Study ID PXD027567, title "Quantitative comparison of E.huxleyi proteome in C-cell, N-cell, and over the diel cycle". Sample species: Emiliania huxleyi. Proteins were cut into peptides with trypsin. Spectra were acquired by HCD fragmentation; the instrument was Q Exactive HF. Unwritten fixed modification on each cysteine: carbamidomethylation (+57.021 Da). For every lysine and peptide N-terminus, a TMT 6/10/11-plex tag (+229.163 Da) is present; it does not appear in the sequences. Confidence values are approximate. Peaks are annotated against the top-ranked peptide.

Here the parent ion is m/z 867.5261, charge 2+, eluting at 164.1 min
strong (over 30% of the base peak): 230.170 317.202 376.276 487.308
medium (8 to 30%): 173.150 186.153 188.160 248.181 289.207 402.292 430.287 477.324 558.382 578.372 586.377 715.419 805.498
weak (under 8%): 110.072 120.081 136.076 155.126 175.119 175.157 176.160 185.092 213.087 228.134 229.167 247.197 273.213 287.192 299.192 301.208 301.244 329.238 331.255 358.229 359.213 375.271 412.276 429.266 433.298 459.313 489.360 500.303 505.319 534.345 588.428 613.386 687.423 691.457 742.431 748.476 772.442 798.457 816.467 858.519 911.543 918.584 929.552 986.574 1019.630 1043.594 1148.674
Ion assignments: 228.134 is LGG internal; 230.170 is cleaved tag; 289.207 is a1+; 317.202 is b1+; 376.276 is y1+; 402.292 is a2+; 412.276 is b2-H2O+; 430.287 is b2+; 459.313 is a3+; 477.324 is y2+; 487.308 is b3+; 558.382 is a4+; 578.372 is y3+; 586.377 is b4+; 687.423 is a5+; 691.457 is y4+; 715.419 is b5+; 748.476 is y5+; 798.457 is b6-H2O+; 805.498 is y6+; 816.467 is b6+; 858.519 is prec-H2O++; 911.543 is b7-H2O+; 918.584 is y7+; 929.552 is b7+; 986.574 is b8+; 1019.630 is y8+; 1043.594 is b9+; 1148.674 is y9+
First choice: SLGVETLGGITTK
Probability correct: 99%
Formula: C71[13C]8H138N16[15N]2O24; Precursor mass error: +2.1 ppm; Explained intensity: 75%; Bonds covered: 12 of 12; Taxon: Emiliania huxleyi; Observed mass: 1733.038 Da; Cleavage: one end was not made by the enzyme